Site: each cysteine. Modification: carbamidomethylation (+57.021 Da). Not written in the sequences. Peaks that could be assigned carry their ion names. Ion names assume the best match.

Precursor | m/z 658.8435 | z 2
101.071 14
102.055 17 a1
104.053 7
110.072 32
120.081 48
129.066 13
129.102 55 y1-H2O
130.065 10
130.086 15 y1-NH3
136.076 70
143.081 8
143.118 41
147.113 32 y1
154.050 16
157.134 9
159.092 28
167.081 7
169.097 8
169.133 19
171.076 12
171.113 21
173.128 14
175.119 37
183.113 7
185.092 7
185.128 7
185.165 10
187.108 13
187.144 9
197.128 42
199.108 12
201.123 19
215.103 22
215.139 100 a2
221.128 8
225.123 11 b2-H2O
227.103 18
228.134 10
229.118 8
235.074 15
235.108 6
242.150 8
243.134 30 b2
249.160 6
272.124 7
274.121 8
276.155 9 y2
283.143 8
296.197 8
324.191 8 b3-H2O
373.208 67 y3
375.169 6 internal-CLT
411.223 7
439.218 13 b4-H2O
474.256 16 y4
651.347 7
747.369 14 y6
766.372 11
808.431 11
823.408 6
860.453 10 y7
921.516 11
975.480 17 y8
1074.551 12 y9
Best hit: EIVDLCLTPEK (0.99)
Intensity explained: 37% | Cleavages seen: 8 of 10 | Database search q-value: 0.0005 | Stretches of unproven order: E1-I2, C6-L7

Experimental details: Enzyme: trypsin. For these measurements the instrument was Q Exactive and fragmentation was done by HCD.